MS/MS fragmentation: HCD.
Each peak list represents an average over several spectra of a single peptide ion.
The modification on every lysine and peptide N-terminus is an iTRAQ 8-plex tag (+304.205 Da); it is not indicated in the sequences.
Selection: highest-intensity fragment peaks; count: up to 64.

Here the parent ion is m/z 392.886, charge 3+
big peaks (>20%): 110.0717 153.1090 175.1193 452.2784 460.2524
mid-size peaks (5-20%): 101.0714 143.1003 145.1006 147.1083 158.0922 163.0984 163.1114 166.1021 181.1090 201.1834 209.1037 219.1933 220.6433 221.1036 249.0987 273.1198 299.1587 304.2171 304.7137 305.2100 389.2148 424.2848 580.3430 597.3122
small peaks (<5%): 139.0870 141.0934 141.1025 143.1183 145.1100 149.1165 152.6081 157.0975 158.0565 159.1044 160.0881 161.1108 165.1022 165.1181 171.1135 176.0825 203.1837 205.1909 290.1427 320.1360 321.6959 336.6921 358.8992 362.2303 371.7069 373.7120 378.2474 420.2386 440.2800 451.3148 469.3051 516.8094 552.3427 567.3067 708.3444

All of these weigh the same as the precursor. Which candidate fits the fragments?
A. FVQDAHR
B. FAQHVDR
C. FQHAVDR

Choice C, FQHAVDR.

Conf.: very strong
Identified fragments:
Imm-Q: 101.0714
Imm-H: 110.0717
int AV-28: 143.1183
y1-17: 158.0922
int AV: 171.1135
y1: 175.1193
int HA-28: 181.1090
int HA: 209.1037
y2-17: 273.1198
y2: 290.1427
y5^2+: 299.1587
tag ion: 305.2100
y3: 389.2148
a1: 424.2848
b1: 452.2784
y4: 460.2524
a2: 552.3427
b2: 580.3430
y5: 597.3122
y6-17: 708.3444